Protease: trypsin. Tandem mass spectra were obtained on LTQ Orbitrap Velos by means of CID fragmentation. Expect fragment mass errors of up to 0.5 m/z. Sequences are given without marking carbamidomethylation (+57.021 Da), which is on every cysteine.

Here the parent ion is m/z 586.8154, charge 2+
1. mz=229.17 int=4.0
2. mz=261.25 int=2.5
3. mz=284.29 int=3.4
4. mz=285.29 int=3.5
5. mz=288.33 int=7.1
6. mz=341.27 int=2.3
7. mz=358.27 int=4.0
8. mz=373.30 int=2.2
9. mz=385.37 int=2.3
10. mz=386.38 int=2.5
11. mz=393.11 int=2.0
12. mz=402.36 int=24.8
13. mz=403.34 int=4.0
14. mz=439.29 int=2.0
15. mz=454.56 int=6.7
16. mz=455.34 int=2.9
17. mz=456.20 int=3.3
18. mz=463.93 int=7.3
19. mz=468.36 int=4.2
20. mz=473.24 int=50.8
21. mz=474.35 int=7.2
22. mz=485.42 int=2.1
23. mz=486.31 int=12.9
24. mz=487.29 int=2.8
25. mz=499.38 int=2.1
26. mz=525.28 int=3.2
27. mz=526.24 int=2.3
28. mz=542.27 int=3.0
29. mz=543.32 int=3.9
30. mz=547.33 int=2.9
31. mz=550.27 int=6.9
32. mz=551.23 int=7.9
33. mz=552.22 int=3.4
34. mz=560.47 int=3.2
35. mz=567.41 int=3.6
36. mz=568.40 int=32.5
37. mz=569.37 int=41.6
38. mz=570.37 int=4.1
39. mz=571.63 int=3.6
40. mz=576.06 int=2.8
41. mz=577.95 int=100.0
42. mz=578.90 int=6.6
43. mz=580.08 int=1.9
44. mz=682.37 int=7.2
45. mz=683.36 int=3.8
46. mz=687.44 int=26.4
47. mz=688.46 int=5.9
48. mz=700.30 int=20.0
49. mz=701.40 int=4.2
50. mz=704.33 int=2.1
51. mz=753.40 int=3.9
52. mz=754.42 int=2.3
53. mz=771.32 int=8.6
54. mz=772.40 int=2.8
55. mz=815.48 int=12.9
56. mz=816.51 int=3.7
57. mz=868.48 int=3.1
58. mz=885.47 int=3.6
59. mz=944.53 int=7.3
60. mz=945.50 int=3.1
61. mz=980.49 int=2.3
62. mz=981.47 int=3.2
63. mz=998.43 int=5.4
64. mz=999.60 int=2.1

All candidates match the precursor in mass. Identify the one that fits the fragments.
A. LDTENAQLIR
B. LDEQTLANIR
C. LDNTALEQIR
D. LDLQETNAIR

(B)

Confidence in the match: near certain
What each peak is: {"b2": 229.17, "y2": 288.33, "b3": 358.27, "y3": 402.36, "y3 13C": 403.34, "b4-H2O": 468.36, "y4": 473.24, "y4 13C": 474.35, "b4": 486.31, "b4 13C": 487.29, "b5-H2O or y5-NH3": 569.37, "prec-H2O^2+": 577.95, "b6-H2O": 682.37, "y6": 687.44, "y6 13C": 688.46, "b6": 700.30, "b6 13C": 701.40, "b7-H2O": 753.40, "b7": 771.32, "b7 13C": 772.40, "y7": 815.48, "y7 13C": 816.51, "b8-NH3": 868.48, "b8": 885.47, "y8": 944.53, "y8 13C": 945.50, "b9-H2O": 980.49, "b9-NH3": 981.47, "b9": 998.43, "b9 13C": 999.60}